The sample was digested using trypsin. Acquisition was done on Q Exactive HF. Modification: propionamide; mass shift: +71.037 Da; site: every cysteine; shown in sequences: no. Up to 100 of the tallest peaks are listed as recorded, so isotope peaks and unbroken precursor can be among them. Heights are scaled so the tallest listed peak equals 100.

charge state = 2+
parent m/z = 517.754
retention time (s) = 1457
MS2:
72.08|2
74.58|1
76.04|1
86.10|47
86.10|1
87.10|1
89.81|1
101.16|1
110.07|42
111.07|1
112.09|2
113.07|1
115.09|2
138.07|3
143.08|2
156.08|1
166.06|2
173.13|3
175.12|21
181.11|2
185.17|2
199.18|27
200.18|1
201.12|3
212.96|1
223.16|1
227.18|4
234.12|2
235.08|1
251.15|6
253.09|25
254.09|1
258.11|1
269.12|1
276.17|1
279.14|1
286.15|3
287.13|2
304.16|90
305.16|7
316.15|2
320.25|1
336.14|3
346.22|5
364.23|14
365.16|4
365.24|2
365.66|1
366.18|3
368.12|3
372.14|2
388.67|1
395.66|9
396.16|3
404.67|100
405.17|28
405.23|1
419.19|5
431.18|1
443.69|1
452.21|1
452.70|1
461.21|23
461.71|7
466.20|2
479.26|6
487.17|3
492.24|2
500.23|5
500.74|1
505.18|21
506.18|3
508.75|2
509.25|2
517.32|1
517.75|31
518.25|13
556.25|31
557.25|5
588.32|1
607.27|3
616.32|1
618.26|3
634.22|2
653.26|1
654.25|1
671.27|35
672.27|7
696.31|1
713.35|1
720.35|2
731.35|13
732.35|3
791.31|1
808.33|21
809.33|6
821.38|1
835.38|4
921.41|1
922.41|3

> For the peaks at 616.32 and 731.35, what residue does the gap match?
The peaks are 115.03 apart, matching aspartate (D) with residue mass 115.03.

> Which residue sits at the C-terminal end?
That is arginine (R).

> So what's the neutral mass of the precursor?
The expression (m/z − 1.00728) × 2 evaluates to 1033.493 Da.

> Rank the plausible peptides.
LLHDHDER
Posterior probability: 0.99
Other candidates: -

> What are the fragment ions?
175.12 -> y1; 304.16 -> y2; 419.19 -> y3; 556.25 -> y4; 671.27 -> y5; 336.14 -> y5^2+; 808.33 -> y6; 404.67 -> y6^2+; 921.41 -> y7; 461.21 -> y7^2+; 227.18 -> b2; 364.23 -> b3; 479.26 -> b4; 616.32 -> b5; 731.35 -> b6; 366.18 -> b6^2+; 286.15 -> y2-18; 287.13 -> y2-17; 653.26 -> y5-18; 654.25 -> y5-17; 791.31 -> y6-17; 395.66 -> y6-18^2+; 452.21 -> y7-18^2+; 346.22 -> b3-18; 199.18 -> a2; 588.32 -> a5; 508.75 -> parent-18^2+; 517.75 -> parent^2+; 223.16 -> int. LH-28; 251.15 -> int. LH; 253.09 -> int. HD; 368.12 -> int. DHD; 505.18 -> int. HDHD; 86.10 -> immonium L/I; 110.07 -> immonium H; 112.09 -> immonium R-17; 87.10 -> immonium L/I 13C; 111.07 -> immonium H 13C; 200.18 -> a2 13C; 254.09 -> int. HD 13C; 305.16 -> y2 13C; 365.24 -> b3 13C; 396.16 -> y6-18^2+ 13C; 405.17 -> y6^2+ 13C; 452.70 -> y7-18^2+ 13C; 461.71 -> y7^2+ 13C; 506.18 -> int. HDHD 13C; 509.25 -> parent-18^2+ 13C; 518.25 -> parent^2+ 13C; 557.25 -> y4 13C; 672.27 -> y5 13C; 732.35 -> b6 13C; 809.33 -> y6 13C